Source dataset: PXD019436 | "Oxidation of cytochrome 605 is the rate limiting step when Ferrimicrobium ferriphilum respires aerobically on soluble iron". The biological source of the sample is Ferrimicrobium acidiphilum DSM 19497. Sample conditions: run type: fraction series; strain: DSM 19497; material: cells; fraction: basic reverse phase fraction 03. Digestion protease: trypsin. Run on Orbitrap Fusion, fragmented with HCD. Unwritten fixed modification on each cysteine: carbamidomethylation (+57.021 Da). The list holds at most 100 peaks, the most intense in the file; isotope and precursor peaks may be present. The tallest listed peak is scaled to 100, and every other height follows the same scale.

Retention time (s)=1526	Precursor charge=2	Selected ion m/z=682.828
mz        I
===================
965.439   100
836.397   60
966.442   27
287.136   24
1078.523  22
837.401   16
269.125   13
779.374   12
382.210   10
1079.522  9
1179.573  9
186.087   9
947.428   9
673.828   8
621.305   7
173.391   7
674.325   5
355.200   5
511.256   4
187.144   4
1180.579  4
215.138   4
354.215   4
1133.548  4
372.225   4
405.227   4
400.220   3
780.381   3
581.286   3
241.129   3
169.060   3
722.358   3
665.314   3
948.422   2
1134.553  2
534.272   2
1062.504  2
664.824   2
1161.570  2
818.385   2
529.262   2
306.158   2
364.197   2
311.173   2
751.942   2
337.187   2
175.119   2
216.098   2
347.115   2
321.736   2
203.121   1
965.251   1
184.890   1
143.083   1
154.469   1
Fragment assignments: 175.119 -> y1 +R; 306.158 -> y2 +M; 405.227 -> y3 +V; 534.272 -> y4 +E; 621.305 -> y5 +S; 722.358 -> y6 +T; 779.374 -> y7 +G; 836.397 -> y8 +G; 965.439 -> y9 +E; 1078.523 -> y10 +I; 1179.573 -> y11 +T; 186.087 -> b2 +AN; 287.136 -> b3 +T; 400.220 -> b4 +I; 529.262 -> b5 +E; 818.385 -> y8-H2O; 947.428 -> y9-H2O; 1161.570 -> y11-H2O; 581.286 -> y11-H2O²⁺; 169.060 -> b2-NH3; 269.125 -> b3-H2O; 382.210 -> b4-H2O; 511.256 -> b5-H2O; 372.225 -> a4; 673.828 -> p-H2O²⁺; 187.144 -> internal TI-CO; 215.138 -> internal TI; 216.098 -> internal NT; 674.325 -> p-H2O²⁺ M+1; 780.381 -> y7 M+1; 837.401 -> y8 M+1; 966.442 -> y9 M+1; 1079.522 -> y10 M+1; 1180.579 -> y11 M+1
Top candidate: ANTIEGGTSEVMR
Estimated probability: 99%
PTMs: none
Monoisotopic mass: 1363.6402 Da
Share of listed intensity explained: 88%
Cleavages seen: 11 of 12
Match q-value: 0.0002
Neutral mass: 1363.641 Da
Stretches of unproven order: A1-N2